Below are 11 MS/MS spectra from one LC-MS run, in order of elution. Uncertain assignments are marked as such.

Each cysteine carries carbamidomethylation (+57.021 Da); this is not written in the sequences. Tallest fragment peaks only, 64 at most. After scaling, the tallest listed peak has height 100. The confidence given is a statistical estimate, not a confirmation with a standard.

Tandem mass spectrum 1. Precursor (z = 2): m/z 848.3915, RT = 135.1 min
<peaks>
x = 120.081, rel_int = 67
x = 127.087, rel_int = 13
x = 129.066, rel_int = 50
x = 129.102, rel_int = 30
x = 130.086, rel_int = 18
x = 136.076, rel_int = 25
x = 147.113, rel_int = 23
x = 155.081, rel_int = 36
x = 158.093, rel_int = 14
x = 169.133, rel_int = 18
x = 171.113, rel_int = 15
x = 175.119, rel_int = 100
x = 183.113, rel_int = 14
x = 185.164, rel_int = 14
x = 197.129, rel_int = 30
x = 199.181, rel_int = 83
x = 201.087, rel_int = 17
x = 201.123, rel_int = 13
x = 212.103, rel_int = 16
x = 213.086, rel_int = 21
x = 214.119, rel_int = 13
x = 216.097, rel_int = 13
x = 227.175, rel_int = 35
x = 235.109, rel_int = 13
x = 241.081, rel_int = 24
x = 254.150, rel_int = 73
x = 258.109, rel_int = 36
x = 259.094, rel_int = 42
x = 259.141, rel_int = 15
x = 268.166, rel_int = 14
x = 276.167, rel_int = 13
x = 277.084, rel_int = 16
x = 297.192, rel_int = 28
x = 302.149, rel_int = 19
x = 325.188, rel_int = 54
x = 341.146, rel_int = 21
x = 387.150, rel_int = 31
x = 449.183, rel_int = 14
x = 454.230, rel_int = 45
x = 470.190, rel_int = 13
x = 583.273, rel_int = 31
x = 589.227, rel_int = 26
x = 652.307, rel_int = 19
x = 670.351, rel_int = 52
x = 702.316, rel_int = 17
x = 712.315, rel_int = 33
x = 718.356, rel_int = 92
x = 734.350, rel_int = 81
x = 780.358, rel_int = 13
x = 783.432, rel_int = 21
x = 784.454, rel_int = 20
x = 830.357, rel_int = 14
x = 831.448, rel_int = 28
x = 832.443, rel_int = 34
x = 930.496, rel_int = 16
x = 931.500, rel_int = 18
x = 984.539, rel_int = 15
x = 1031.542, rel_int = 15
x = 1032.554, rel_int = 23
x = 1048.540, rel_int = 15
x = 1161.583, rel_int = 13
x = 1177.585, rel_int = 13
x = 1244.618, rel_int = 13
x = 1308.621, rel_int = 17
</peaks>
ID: GAEEM(ox)ETVIPTDVMR with an M+2 precursor
Assignment confidence: 30%
What each peak is: 175.119 (y1), 718.356 (y6), 129.066 (b2), 258.109 (b3), 387.150 (b4), 831.448 (y7), 1032.554 (y9 isotope), 931.500 (y8 isotope), 930.496 (y8), 1031.542 (y9), 158.093 (y1-NH3), 470.190 (b5-CH4SO)

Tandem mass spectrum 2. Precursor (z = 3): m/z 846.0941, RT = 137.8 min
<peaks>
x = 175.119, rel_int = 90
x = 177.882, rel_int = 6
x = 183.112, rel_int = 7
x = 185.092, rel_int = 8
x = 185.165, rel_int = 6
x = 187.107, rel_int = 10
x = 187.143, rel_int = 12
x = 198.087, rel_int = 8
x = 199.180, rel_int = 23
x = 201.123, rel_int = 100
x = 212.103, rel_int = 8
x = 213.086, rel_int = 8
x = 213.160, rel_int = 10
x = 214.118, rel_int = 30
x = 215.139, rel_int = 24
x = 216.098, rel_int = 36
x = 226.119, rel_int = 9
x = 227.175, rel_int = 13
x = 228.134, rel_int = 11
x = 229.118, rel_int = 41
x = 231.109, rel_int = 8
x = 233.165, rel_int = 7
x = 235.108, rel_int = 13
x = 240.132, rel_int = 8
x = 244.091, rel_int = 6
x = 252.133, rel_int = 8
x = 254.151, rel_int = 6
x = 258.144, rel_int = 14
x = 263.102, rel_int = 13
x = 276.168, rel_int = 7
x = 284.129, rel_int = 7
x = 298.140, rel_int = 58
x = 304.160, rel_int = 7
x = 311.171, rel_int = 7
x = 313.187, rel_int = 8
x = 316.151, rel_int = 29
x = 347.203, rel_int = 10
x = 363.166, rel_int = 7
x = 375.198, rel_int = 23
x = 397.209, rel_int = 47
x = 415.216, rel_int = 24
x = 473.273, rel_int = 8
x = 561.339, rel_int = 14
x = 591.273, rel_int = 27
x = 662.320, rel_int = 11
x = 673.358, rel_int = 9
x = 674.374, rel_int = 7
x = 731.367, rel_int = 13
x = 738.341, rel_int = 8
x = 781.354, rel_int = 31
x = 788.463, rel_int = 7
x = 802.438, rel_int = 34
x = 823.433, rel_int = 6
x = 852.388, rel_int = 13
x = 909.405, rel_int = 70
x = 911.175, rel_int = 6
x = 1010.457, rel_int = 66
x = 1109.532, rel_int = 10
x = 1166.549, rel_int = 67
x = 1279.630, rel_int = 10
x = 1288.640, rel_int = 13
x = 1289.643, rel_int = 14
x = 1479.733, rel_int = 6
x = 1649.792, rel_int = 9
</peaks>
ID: DISVINDKPATTIGVTGNFTDAER with an M+2 precursor
Assignment confidence: 60%
Competing matches: DISVIN(deam)DKPATTIGVTGNFTDAER with an M+1 precursor (confidence 40%)
Either deamidation, or the instrument picked a heavier isotope.
Protein: Kinesin-like protein (KIF5B, H0YRX2)
What each peak is (first sequence): 201.123 (a2), 175.119 (y1), 909.405 (y8), 1166.549 (y11), 1010.457 (y9), 298.140 (b3-H2O), 397.209 (b4-H2O), 229.118 (b2), 316.151 (b3), 591.273 (y5), 215.139 (int. TI), 415.216 (b4), 375.198 (y3), 258.144 (int. GVT), 852.388 (y7), 187.143 (int. TI-CO), 228.134 (int. IN), 213.160 (int. VI), 1109.532 (y10), 187.107 (int. SV), 1279.630 (y12), 1649.792 (y16), 240.132 (int. GVT-H2O), 738.341 (y6), 304.160 (y2), 363.166 (int. NFT), 185.165 (int. VI-CO)

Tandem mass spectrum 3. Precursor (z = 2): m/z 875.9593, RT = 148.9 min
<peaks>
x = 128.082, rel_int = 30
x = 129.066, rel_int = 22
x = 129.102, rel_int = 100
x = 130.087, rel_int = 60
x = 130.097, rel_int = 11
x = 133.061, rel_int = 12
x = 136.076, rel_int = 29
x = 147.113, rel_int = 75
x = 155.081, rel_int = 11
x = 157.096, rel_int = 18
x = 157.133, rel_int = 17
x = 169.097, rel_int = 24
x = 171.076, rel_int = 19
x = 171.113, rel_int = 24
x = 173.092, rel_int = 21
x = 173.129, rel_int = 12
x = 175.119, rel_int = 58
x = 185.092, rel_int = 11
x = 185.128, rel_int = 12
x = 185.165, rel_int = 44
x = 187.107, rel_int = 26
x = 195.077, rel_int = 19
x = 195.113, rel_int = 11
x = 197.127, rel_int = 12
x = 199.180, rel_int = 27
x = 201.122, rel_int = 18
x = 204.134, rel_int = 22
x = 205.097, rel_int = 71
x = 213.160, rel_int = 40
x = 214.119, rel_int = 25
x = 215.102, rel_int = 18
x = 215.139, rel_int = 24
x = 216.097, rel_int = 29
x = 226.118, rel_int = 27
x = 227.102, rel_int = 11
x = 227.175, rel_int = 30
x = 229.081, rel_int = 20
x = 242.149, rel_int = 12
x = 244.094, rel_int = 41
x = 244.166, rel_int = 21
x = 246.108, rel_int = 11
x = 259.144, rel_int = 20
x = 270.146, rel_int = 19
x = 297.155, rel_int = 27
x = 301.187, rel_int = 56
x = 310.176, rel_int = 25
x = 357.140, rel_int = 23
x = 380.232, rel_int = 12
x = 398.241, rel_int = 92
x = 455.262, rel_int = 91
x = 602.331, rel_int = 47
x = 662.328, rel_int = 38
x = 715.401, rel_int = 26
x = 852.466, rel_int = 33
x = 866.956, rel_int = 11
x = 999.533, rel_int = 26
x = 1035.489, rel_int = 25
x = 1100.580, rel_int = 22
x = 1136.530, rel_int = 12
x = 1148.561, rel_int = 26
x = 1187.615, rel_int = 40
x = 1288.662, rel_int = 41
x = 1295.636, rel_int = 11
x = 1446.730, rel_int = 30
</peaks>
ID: FGVGTTSTFHLFGPPGK with an M+1 precursor
Assignment confidence: 99%
Formula: C83H120N20O22
Protein: Ovotransferrin (TF, H0Z885)
What each peak is: 129.102 (y1-H2O), 398.241 (y4), 455.262 (y5), 147.113 (y1), 205.097 (b2), 130.087 (y1-NH3), 301.187 (y3), 602.331 (y6), 1288.662 (y12), 1187.615 (y11), 852.466 (y8), 1446.730 (y14), 999.533 (y9), 1148.561 (b11), 715.401 (y7), 187.107 (y2-NH3), 214.119 (int. GVG), 1035.489 (b10), 204.134 (y2), 1100.580 (y10), 157.096 (int. GV), 1295.636 (b12), 195.113 (int. PP), 155.081 (int. GP)

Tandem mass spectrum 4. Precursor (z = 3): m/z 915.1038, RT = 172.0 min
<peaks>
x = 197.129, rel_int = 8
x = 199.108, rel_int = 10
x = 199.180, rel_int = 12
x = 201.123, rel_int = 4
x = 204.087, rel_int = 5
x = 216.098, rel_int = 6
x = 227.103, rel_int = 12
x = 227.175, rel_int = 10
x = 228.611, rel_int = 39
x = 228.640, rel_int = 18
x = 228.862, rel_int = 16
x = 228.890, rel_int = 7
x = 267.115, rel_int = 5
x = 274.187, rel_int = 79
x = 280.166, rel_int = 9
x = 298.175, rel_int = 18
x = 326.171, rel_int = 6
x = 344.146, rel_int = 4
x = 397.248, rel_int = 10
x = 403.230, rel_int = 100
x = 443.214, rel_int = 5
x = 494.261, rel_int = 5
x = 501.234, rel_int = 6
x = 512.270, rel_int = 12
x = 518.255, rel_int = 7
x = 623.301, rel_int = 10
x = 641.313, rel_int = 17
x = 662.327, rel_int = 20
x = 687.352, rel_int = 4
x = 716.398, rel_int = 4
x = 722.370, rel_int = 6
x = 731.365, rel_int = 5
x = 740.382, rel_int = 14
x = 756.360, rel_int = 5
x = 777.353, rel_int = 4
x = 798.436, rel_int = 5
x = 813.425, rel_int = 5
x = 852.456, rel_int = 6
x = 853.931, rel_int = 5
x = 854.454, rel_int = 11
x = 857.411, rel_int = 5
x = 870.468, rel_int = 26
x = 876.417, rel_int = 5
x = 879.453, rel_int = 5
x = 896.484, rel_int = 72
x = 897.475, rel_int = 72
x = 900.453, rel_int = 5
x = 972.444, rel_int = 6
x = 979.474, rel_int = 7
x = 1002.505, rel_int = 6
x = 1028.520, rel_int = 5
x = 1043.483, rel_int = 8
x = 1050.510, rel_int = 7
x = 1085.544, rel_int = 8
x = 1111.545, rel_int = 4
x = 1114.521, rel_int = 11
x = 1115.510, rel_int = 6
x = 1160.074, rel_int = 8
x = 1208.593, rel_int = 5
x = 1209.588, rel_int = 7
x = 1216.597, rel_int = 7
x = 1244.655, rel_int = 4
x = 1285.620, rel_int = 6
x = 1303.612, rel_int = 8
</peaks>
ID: LILYHMEQGMSPEVAADTALDYM(ox)K with an M+1 precursor
Assignment confidence: 90%
Formula: C120H188N28O39S3
Protein: Isoaspartyl peptidase/L-asparaginase (ASRGL1, H0ZR41)
What each peak is: 199.180 (a2), 1114.521 (y10), 227.175 (b2), 1303.612 (b11), 1043.483 (y9), 1085.544 (b9), 1050.510 (y10-CH4SO), 1216.597 (b10), 979.474 (y9-CH4SO), 1285.620 (b11-H2O), 972.444 (y8), 756.360 (y6), 900.453 (b7), 857.411 (y7), 1028.520 (b8)

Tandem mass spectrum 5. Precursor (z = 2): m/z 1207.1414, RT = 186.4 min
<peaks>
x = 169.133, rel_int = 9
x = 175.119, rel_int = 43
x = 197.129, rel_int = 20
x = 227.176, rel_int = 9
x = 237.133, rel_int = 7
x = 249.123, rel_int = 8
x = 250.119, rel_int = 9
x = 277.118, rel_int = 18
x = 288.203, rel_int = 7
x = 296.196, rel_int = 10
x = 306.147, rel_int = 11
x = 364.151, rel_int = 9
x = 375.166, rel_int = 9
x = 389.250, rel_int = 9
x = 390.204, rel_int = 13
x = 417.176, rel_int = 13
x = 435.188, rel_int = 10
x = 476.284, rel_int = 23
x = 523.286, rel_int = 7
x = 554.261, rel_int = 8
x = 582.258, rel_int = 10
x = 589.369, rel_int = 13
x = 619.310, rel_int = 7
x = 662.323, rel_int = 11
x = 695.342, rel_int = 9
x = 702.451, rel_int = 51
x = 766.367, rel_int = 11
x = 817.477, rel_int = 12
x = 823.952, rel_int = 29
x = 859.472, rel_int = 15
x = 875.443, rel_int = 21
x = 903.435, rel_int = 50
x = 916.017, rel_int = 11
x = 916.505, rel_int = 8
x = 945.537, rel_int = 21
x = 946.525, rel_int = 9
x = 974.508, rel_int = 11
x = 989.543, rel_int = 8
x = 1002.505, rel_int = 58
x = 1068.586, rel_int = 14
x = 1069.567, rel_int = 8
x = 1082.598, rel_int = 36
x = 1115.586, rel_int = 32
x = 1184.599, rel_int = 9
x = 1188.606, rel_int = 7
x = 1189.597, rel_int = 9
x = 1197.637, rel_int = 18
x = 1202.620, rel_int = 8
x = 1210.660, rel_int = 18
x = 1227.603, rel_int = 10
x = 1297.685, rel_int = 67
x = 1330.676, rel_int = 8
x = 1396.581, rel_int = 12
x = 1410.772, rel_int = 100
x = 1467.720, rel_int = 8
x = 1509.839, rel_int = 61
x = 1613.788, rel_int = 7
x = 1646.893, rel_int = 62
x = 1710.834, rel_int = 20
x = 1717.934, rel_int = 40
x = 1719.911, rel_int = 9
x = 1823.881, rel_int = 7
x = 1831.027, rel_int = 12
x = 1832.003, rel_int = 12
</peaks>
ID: FESAFLAHVLSQHQDLLSTIR with an M+1 precursor
Assignment confidence: 99%
Formula: C109H170N30O32
Protein: ATP synthase subunit alpha (ATP5F1A, A0A674H3Q4)
What each peak is: 1410.772 (y12), 1297.685 (y11), 1646.893 (y14), 1509.839 (y13), 1002.505 (b9), 702.451 (y6), 903.435 (b8), 175.119 (y1), 1717.934 (y15), 1082.598 (y9), 1115.586 (b10), 823.952 (y14(2+)), 476.284 (y4), 875.443 (a8), 945.537 (y8), 1710.834 (b15), 1197.637 (p-H2O(2+)), 1210.660 (y10), 277.118 (b2), 859.472 (y15(2+)), 1068.586 (y19(2+)), 417.176 (b4-H2O), 589.369 (y5), 817.477 (y7), 1831.027 (y16), 916.017 (y16(2+)), 306.147 (int. SAF), 766.367 (b7), 974.508 (a9), 582.258 (b5), 435.188 (b4), 389.250 (y3), 227.176 (int. LL), 695.342 (b6), 1184.599 (b11-H2O), 364.151 (b3), 1467.720 (b13), 1202.620 (b11), 249.123 (a2), 554.261 (a5), 989.543 (y17(2+)), 1330.676 (b12), 288.203 (y2), 237.133 (int. HV)

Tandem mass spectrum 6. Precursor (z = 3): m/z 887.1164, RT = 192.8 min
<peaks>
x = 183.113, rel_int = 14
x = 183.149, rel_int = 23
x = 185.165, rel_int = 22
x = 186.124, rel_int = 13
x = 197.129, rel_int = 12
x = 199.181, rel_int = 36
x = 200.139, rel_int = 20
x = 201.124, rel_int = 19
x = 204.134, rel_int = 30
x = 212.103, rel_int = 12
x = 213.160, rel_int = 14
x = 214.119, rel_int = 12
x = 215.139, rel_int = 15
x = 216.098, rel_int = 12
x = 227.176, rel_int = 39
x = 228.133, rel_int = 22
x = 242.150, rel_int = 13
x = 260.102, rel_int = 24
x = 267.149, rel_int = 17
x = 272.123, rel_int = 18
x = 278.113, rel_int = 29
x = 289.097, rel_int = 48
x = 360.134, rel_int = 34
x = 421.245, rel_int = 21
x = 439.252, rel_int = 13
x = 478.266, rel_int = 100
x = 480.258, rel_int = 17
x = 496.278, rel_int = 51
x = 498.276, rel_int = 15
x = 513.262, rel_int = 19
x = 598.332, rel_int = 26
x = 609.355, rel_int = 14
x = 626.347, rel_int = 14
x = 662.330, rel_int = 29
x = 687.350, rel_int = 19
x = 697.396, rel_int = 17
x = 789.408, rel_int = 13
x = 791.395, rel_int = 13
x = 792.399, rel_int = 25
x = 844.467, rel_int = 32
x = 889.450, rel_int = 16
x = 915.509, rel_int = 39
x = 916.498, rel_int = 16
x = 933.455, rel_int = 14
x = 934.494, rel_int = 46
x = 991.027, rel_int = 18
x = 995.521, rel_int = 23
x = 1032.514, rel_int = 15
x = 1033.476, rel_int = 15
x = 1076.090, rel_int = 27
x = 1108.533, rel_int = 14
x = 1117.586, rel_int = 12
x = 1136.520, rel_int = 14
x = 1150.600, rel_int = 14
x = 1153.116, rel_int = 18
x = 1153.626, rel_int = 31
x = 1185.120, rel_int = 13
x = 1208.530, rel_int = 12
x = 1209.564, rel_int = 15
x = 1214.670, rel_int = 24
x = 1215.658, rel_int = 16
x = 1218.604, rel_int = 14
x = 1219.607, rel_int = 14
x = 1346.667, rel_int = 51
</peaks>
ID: CQAM(ox)GLLPTRPSDWLAFVTPPQR with an M+2 precursor
Assignment confidence: 90%
Formula: C118H185N33O33S2
What each peak is: 289.097 (b2), 934.494 (y16(2+)), 915.509 (y8), 360.134 (b3), 844.467 (y7), 1076.090 (y19(2+)), 598.332 (y5), 1214.670 (y10), 480.258 (y4-NH3), 697.396 (y6), 1185.120 (y21(2+))

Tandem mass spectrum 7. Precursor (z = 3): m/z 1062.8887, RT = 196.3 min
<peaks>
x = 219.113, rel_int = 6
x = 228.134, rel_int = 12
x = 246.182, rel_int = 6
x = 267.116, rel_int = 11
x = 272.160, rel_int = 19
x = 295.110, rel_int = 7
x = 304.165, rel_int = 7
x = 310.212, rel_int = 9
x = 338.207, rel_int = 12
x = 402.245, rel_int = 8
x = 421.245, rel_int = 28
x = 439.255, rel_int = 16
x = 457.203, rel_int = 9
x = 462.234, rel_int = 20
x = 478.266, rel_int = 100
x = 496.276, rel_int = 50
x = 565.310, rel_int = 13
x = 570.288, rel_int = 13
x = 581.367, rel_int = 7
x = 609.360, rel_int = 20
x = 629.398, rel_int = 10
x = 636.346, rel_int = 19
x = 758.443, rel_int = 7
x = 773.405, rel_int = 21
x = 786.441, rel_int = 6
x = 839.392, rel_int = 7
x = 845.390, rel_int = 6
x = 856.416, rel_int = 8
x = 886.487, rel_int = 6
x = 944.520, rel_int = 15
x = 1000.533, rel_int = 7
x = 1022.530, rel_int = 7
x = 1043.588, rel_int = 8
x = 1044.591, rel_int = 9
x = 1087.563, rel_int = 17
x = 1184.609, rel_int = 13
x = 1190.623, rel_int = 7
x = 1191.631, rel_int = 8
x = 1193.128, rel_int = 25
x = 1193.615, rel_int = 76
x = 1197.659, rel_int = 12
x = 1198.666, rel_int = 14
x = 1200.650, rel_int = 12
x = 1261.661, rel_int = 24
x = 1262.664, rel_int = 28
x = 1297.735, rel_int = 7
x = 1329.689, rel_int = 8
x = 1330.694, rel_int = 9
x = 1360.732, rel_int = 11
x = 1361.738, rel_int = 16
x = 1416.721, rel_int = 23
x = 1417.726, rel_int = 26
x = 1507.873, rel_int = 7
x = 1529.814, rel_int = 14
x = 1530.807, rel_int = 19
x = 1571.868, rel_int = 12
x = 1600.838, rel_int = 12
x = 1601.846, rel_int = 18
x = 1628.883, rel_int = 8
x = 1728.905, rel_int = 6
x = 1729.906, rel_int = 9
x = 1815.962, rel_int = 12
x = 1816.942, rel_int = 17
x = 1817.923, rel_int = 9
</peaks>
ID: NLDNLSQALSELSNLHAYNLRVDPVNFK with an M+2 precursor
Assignment confidence: 60%
What each peak is: 570.288 (b5), 1200.650 (y21(2+)), 228.134 (b2), 457.203 (b4), 1191.631 (y21-H2O(2+)), 856.416 (b8), 839.392 (b8-NH3), 1000.533 (y17(2+))

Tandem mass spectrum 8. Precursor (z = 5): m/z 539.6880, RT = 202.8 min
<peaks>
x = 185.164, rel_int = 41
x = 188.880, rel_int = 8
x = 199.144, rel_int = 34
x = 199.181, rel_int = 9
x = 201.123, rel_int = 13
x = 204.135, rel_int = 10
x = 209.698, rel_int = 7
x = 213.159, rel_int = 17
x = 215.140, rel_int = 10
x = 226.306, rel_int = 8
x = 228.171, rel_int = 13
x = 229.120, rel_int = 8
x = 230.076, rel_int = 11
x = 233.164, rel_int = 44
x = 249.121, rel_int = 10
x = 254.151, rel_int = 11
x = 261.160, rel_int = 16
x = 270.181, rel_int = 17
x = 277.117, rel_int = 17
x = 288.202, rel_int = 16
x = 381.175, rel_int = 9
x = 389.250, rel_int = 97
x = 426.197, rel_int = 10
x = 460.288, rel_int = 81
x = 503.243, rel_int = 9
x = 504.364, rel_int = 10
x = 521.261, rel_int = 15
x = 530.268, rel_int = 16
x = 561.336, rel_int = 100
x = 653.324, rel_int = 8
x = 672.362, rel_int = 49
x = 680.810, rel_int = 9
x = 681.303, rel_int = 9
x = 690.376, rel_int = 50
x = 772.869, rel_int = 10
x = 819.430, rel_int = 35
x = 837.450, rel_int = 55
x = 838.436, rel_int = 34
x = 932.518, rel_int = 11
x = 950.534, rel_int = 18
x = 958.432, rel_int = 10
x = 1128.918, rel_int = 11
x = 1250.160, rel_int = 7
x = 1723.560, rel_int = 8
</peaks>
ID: VKENEDDKTVSDLAVVLFETATLR with an M+2 precursor
Assignment confidence: 90%
Formula: C117H194N30O42
Protein: Endoplasmin (HSP90B1, H0ZLS8)
What each peak is: 561.336 (y5), 389.250 (y3), 460.288 (y4), 837.450 (y7), 690.376 (y6), 672.362 (y6-H2O), 233.164 (int. LF-CO), 185.164 (int. VL-CO), 819.430 (y7-H2O), 199.144 (int. VV), 950.534 (y8), 213.159 (int. VL), 277.117 (int. FE), 270.181 (int. AVV), 288.202 (y2), 261.160 (int. LF), 228.171 (b2), 201.123 (int. TV), 932.518 (y8-H2O), 215.140 (int. TL), 772.869 (b14(2+)), 249.121 (int. FE-CO), 958.432 (b8), 680.810 (b12(2+)), 229.120 (int. DL)

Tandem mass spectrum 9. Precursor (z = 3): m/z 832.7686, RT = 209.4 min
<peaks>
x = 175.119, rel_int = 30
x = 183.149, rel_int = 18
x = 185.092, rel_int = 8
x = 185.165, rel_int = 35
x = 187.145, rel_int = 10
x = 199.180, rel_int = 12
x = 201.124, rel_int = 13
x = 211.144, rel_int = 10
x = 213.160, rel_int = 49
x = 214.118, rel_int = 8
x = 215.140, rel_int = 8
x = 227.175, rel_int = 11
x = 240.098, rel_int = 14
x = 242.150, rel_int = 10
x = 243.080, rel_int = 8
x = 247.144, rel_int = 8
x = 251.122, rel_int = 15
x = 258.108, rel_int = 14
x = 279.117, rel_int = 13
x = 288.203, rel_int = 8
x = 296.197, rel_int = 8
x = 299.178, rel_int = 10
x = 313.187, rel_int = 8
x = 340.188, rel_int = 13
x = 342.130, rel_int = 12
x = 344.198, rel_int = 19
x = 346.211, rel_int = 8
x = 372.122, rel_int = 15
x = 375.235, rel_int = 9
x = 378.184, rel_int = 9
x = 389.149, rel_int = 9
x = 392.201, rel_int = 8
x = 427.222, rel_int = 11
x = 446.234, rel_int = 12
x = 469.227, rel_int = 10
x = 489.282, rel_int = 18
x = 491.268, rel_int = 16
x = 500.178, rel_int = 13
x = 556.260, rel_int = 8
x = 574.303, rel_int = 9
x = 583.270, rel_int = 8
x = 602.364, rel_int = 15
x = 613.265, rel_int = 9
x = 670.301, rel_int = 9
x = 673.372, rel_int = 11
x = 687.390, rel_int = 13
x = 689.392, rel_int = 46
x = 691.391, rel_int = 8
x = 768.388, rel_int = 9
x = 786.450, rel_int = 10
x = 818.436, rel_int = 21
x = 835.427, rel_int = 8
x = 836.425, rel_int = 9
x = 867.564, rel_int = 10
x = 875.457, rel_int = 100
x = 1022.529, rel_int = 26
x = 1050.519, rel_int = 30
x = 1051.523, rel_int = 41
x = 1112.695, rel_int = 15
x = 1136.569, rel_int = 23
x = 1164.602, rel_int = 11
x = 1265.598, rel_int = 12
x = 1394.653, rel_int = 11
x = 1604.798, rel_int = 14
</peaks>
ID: VLMFVTISPLEENFGESLNSLR with an M+1 precursor
Assignment confidence: 99%
Formula: C112H179N27O35S
Protein: Kinesin-like protein (KIFC1, A0A674H0V3)
What each peak is: 875.457 (y8), 213.160 (b2), 689.392 (y6), 185.165 (a2), 175.119 (y1), 1022.529 (y9), 1136.569 (y10), 818.436 (y7), 344.198 (b3), 183.149 (int. PL-CO), 489.282 (y4), 491.268 (b4), 251.122 (int. MF-CO), 602.364 (y5), 1604.798 (y14), 340.188 (int. PLE), 201.124 (int. VT), 279.117 (int. MF), 673.372 (b6-H2O), 1394.653 (y12), 211.144 (int. PL), 469.227 (int. PLEE), 187.145 (int. TI-CO), 378.184 (int. MFV), 375.235 (y3), 583.270 (int. PLEEN), 392.201 (int. LMF), 691.391 (b6), 215.140 (int. TI), 185.092 (int. SP), 288.203 (y2), 247.144 (int. FV)

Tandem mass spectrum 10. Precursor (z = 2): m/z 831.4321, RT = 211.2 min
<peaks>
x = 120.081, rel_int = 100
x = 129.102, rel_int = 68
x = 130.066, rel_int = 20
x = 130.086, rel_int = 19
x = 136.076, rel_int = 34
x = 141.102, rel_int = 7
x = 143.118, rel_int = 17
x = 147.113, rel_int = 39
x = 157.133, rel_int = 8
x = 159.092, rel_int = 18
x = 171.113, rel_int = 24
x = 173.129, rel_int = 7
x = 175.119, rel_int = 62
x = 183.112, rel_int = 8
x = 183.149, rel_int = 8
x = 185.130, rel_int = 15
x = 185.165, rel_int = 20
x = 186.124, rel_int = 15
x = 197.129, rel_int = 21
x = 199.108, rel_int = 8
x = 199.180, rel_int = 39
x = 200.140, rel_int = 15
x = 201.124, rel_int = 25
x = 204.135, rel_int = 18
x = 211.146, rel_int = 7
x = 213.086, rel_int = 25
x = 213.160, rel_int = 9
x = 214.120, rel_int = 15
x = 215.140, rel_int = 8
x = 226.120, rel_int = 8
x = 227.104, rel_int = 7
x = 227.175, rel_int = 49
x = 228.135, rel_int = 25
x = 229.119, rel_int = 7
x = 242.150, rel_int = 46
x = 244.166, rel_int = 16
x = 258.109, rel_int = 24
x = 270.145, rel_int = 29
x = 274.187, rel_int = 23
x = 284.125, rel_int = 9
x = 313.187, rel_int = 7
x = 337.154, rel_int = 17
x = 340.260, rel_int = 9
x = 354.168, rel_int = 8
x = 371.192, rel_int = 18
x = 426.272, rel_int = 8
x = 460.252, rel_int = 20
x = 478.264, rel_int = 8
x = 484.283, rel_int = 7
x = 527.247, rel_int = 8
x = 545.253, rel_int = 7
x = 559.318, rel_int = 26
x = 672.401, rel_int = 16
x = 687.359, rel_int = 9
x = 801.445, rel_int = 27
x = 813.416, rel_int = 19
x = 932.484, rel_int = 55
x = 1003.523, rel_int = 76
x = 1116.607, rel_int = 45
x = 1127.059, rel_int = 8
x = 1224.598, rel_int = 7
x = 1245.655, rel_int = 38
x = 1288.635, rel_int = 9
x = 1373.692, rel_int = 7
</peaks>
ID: SSLQELAMEIVGEVR with an M+1 precursor
Assignment confidence: 98%
Formula: C70H121N19O25S
Protein: Regulator of microtubule dynamics protein 3 (RMDN3, H0Z8D4)
What each peak is: 1003.523 (y9), 175.119 (y1), 932.484 (y8), 1116.607 (y10), 1245.655 (y11), 270.145 (b3-H2O), 801.445 (y7), 559.318 (y5), 274.187 (y2), 460.252 (y4), 371.192 (int. LQE), 672.401 (y6), 687.359 (y12(2+)), 527.247 (b5-H2O), 1373.692 (y12), 545.253 (b5)

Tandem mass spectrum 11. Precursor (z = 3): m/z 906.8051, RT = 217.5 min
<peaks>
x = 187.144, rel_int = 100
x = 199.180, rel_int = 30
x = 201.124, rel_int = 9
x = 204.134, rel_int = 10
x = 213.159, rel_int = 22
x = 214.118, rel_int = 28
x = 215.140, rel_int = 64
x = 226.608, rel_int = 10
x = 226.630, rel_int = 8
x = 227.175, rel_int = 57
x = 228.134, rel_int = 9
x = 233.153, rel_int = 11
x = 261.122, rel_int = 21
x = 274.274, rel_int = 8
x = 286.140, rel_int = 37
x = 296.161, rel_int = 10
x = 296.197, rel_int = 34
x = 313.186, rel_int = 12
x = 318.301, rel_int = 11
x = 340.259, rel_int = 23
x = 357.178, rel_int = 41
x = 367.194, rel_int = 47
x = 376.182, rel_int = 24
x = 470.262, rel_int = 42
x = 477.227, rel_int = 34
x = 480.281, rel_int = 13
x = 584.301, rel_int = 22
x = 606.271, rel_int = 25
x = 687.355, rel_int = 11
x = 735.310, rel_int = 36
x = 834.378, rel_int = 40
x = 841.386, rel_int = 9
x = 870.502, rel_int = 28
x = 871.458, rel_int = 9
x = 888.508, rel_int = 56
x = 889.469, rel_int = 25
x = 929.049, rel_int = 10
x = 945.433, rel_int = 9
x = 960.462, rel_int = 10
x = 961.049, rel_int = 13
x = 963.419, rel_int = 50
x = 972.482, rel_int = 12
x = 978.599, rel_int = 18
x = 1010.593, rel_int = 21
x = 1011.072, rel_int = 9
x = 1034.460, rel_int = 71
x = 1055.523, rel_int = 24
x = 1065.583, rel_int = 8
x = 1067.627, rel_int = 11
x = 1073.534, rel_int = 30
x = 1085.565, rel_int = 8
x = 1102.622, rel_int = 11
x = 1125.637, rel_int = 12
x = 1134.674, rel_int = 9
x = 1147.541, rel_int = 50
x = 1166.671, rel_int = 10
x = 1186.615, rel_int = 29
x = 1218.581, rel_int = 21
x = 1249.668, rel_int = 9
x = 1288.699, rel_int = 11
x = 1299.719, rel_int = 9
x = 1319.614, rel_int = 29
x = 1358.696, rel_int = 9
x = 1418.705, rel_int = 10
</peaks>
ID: TLSSVEDEVLILVTAIAEVEETNDK with an M+1 precursor
Assignment confidence: 99%
Formula: C117H197N27O46
Protein: Transglutaminase 4 (TGM4, A0A674HLL8)
What each peak is: 187.144 (a2), 1034.460 (y9), 215.140 (b2), 227.175 (int. LI), 1147.541 (y10), 963.419 (y8), 470.262 (b5-H2O), 834.378 (y7), 735.310 (y6), 477.227 (y4), 1073.534 (b10), 199.180 (int. LI-CO), 1319.614 (y12), 1186.615 (b11), 606.271 (y5), 1055.523 (b10-H2O), 376.182 (y3), 340.259 (int. LIL), 213.159 (int. VL), 1218.581 (y11), 960.462 (b9), 1418.705 (y13), 201.124 (int. LS), 1299.719 (b12)

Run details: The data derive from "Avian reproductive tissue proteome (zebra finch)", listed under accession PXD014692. In terms of species, the sample is from Taeniopygia guttata. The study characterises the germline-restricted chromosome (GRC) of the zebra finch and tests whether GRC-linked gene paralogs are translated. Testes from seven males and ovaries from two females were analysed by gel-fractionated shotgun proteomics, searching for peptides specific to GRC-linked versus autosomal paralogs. Sample conditions: run type: fraction series; extract: RIPA buffer protein extract, SDS-PAGE in-gel tryptic digest. The digest was prepared with trypsin. Acquired on Q Exactive with HCD.